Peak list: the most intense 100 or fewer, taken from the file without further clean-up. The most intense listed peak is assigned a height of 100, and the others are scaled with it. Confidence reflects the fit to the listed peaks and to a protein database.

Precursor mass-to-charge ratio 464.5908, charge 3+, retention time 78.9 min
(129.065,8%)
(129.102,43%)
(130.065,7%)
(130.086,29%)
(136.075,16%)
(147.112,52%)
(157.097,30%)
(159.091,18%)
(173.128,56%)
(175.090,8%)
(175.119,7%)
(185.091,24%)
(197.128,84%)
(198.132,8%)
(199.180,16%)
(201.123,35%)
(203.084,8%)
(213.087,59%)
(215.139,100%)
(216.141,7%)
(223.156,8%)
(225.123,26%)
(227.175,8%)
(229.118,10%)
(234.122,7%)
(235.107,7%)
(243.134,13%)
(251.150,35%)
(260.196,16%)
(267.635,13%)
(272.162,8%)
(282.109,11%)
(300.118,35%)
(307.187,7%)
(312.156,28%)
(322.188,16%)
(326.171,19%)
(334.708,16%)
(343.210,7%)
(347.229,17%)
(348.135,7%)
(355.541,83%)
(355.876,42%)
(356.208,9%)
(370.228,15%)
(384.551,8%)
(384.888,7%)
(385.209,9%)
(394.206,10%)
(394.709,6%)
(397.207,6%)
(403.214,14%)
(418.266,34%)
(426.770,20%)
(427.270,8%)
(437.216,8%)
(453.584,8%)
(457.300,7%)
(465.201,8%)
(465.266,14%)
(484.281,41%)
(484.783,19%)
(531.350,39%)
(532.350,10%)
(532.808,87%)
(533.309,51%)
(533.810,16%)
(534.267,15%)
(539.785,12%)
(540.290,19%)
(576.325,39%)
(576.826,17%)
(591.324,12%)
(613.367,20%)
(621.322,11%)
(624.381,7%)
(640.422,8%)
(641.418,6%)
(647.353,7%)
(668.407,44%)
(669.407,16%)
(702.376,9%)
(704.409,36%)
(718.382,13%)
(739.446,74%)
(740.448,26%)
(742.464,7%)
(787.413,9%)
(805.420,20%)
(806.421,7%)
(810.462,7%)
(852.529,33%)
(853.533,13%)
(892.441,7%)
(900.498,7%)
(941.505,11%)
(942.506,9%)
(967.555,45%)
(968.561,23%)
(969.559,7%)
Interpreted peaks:
ion	m/z
y1 +K	147.112
y2 +L	260.196
y5 +NLH	624.381
y6 +W	810.462
y7 +M	941.505
y8^2 +H	539.785
b2 +SL	201.123
y1-H2O	129.102
y1-NH3	130.086
a2	173.128
Imm-W	159.091
y7 M+1	942.506
Top candidate: SLLHMWNLHLK
ID confidence: 90%
Other possibilities: nothing close
Calculated mass: 1390.7544 Da
Mass error: -2.7 ppm
Share of listed intensity explained: 14%
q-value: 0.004
Taxon: Homo sapiens
Order not shown by the fragments: S1-L2, N7-H9
Probably mixed in: ELSPDIAHLASLK/3 at m/z 465.26, with b2 243.134, y3 347.229, y4 418.266, y5 531.350, y6 668.407, y7 739.446, y8 852.529, y9 967.555

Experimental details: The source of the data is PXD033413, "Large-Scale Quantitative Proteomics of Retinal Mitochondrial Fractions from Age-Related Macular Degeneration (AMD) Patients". This sample is of Homo sapiens origin. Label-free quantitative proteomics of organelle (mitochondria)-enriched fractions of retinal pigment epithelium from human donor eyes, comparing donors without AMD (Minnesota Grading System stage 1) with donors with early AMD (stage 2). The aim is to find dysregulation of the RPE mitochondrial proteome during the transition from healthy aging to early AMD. Conditions of this sample: material: retinal pigment epithelium, organelle-enriched fraction; clinical group: no AMD (Minnesota Grading System stage 1). Enzymatic digestion was performed using trypsin. Recorded on Orbitrap Fusion Lumos.